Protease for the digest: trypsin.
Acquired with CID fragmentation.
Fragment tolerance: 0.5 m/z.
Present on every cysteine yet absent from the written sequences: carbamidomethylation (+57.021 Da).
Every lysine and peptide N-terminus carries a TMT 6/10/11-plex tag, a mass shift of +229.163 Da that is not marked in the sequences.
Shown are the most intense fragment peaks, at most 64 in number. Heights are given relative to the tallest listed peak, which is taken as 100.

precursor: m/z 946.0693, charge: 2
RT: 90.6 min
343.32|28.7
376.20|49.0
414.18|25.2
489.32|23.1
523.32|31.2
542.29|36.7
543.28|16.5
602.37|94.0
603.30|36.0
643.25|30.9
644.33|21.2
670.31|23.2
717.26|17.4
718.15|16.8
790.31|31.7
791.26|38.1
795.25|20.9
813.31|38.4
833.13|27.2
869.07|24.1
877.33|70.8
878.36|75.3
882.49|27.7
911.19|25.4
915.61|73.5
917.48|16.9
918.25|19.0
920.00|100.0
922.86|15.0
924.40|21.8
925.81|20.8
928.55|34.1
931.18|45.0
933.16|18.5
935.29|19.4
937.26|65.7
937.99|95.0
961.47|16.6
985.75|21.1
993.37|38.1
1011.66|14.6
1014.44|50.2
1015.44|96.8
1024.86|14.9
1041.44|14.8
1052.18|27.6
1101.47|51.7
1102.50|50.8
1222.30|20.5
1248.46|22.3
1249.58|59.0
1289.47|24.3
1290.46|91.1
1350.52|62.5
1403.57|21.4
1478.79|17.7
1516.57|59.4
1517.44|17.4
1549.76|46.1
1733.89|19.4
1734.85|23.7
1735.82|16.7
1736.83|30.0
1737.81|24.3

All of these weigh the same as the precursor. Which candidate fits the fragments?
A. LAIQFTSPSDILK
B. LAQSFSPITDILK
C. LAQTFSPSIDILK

The answer is LAQTFSPSIDILK, option C. b and y ions matched to peaks: 7 for A, 9 for B and 15 for C.

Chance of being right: 99%
Labelled peaks:
- 376.20: y1
- 489.32: y2
- 602.37: y3
- 717.26: y4
- 917.48: y6
- 1014.44: y7
- 1101.47: y8
- 1248.46: y9
- 343.32: b1
- 414.18: b2
- 542.29: b3
- 643.25: b4
- 790.31: b5
- 877.33: b6
- 1289.47: b10
- 937.26: p-H2O^2+
- 543.28: b3 M+1
- 603.30: y3 M+1